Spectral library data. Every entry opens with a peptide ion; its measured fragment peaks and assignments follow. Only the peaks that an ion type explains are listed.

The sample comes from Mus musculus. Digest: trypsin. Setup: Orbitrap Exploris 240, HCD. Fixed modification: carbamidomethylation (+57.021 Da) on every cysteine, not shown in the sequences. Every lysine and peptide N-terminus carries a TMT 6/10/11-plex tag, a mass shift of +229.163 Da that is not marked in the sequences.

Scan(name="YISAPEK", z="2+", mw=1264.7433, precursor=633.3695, ions={
    136.074: (18, "imm(Y)"),
    199.104: (11, "int. PE-CO"),
    227.100: (18, "int. PE"),
    230.166: (856, "tag ion"),
    365.233: (252, "a1"),
    376.270: (293, "y1"),
    393.228: (588, "b1"),
    478.315: (125, "a2"),
    487.301: (10, "y2-H2O"),
    505.309: (44, "y2"),
    506.310: (307, "b2"),
    565.346: (63, "a3"),
    575.330: (82, "b3-H2O"),
    584.352: (21, "y3-H2O"),
    593.340: (496, "b3"),
    602.362: (1000, "y3"),
    624.364: (25, "parent-H2O++"),
    636.382: (128, "a4"),
    646.366: (117, "b4-H2O"),
    664.376: (404, "b4"),
    673.397: (278, "y4"),
    742.418: (25, "y5-H2O"),
    760.427: (471, "y5"),
    855.501: (14, "y6-H2O"),
    862.473: (31, "a6"),
    873.510: (264, "y6"),
    890.468: (65, "b6")
})
Reliability: near certain, 99%

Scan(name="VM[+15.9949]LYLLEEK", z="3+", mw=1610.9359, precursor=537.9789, ions={
    136.074: (874, "imm(Y)"),
    215.136: (64, "int. LE-CO"),
    230.166: (222, "tag ion"),
    243.130: (77, "int. LE"),
    301.239: (45, "a1"),
    329.234: (154, "b1"),
    376.270: (425, "y1"),
    412.270: (164, "b2-CH4SO"),
    476.267: (776, "b2"),
    487.300: (113, "y2-H2O"),
    505.311: (556, "y2"),
    525.350: (229, "b3-CH4SO"),
    561.355: (296, "a3"),
    589.349: (1000, "b3"),
    616.342: (193, "y3-H2O"),
    634.351: (811, "y3"),
    688.411: (366, "b4-CH4SO"),
    724.414: (191, "a4"),
    747.432: (442, "y4"),
    752.409: (828, "b4"),
    801.494: (141, "b5-CH4SO"),
    837.498: (41, "a5"),
    860.517: (59, "y5"),
    865.491: (346, "b5")
})
Reliability: near certain, 99%

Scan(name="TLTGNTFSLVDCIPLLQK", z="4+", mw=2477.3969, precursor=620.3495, ions={
    120.079: (911, "imm(F)"),
    133.041: (172, "imm(C(cam))"),
    172.069: (33, "int. GN"),
    173.126: (116, "int. SL-CO"),
    183.146: (292, "int. IP-CO"),
    185.162: (53, "int. LV-CO"),
    201.120: (105, "int. SL"),
    211.141: (235, "int. IP"),
    213.156: (45, "int. LV"),
    215.099: (39, "int. VD"),
    217.093: (36, "int. FS-H2O"),
    230.166: (196, "tag ion"),
    235.104: (27, "int. FS"),
    244.154: (38, "y2-NH3++"),
    248.066: (31, "int. DC-CO"),
    252.667: (23, "y2++"),
    276.060: (146, "int. DC"),
    300.187: (33, "int. SLV"),
    309.208: (21, "y3++"),
    324.223: (55, "int. IPL"),
    328.182: (41, "int. LVD"),
    331.213: (83, "b1"),
    375.127: (116, "int. VDC"),
    376.270: (454, "y1"),
    389.143: (26, "int. DCI"),
    414.275: (127, "y5++"),
    415.212: (42, "int. SLVD"),
    416.302: (21, "a2"),
    444.295: (176, "b2"),
    452.280: (25, "int. PLLQ"),
    486.317: (49, "y2-H2O"),
    487.300: (163, "y2-NH3"),
    488.210: (21, "int. LVDC"),
    504.326: (743, "y2"),
    517.345: (22, "a3"),
    527.331: (44, "b3-H2O"),
    545.341: (255, "b3"),
    584.350: (28, "b4-H2O"),
    600.381: (23, "y3-NH3"),
    602.361: (302, "b4"),
    617.409: (685, "y3"),
    688.407: (117, "a5"),
    716.402: (633, "b5"),
    730.490: (203, "y4"),
    789.453: (132, "a6"),
    799.437: (263, "b6-H2O"),
    810.513: (32, "y5-NH3"),
    817.448: (525, "b6"),
    827.541: (1000, "y5"),
    936.517: (27, "a7"),
    940.622: (30, "y6"),
    946.503: (33, "b7-H2O"),
    964.513: (107, "b7"),
    1023.550: (28, "a8"),
    1033.534: (337, "b8-H2O"),
    1051.544: (172, "b8"),
    1146.615: (40, "b9-H2O"),
    1164.626: (68, "b9"),
    1215.676: (21, "y8"),
    1378.717: (27, "b11")
})
Reliability: near certain, 99%

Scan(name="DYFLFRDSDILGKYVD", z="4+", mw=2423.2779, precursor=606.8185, ions={
    120.079: (62, "imm(F)"),
    134.043: (23, "y1"),
    136.074: (297, "imm(Y)"),
    171.110: (13, "int. LG"),
    230.166: (220, "tag ion"),
    233.109: (38, "y2"),
    345.192: (49, "b1"),
    415.280: (122, "int. GK"),
    508.252: (36, "b2"),
    528.362: (59, "int. LGK"),
    536.288: (18, "b6++"),
    578.340: (56, "int. GKY"),
    593.797: (22, "b7++"),
    594.301: (31, "b7++ isotope"),
    641.446: (20, "int. ILGK"),
    655.319: (60, "b3"),
    677.032: (159, "b13+++"),
    677.411: (20, "int. GKYV"),
    685.820: (26, "b9-H2O++"),
    694.826: (1000, "b9++"),
    731.388: (15, "b14+++"),
    751.369: (108, "b10++"),
    753.420: (16, "y4"),
    768.398: (82, "b4"),
    810.441: (97, "y5"),
    836.422: (24, "b12++"),
    915.471: (24, "b5"),
    1371.624: (21, "b9-NH3")
})
Reliability: near certain, 99%

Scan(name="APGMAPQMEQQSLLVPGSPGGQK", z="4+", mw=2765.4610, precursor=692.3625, ions={
    212.099: (48, "int. PGG"),
    224.099: (30, "int. PGS-H2O"),
    230.166: (627, "tag ion"),
    242.110: (118, "int. PGS"),
    301.202: (128, "b1"),
    311.166: (40, "int. QSL-H2O"),
    314.202: (45, "int. SLL"),
    329.177: (23, "int. QSL"),
    357.154: (66, "int. PQM"),
    358.213: (335, "y5++"),
    376.270: (274, "y1"),
    401.728: (61, "y6++"),
    455.274: (53, "b3"),
    478.764: (166, "y8++"),
    486.194: (80, "int. PQME"),
    504.327: (70, "y2"),
    558.318: (72, "a4"),
    561.347: (151, "y3"),
    586.312: (331, "b4"),
    614.249: (77, "int. PQMEQ"),
    618.367: (377, "y4"),
    629.356: (128, "a5"),
    657.349: (1000, "b5"),
    715.418: (424, "y5"),
    742.303: (33, "int. PQMEQQ"),
    802.448: (55, "y6"),
    859.468: (59, "y7"),
    882.455: (239, "b7"),
    938.512: (32, "y8-H2O"),
    956.521: (433, "y8"),
    985.504: (55, "a8"),
    1013.494: (125, "b8"),
    1142.533: (130, "b9"),
    1270.589: (55, "b10")
})
Reliability: near certain, 99%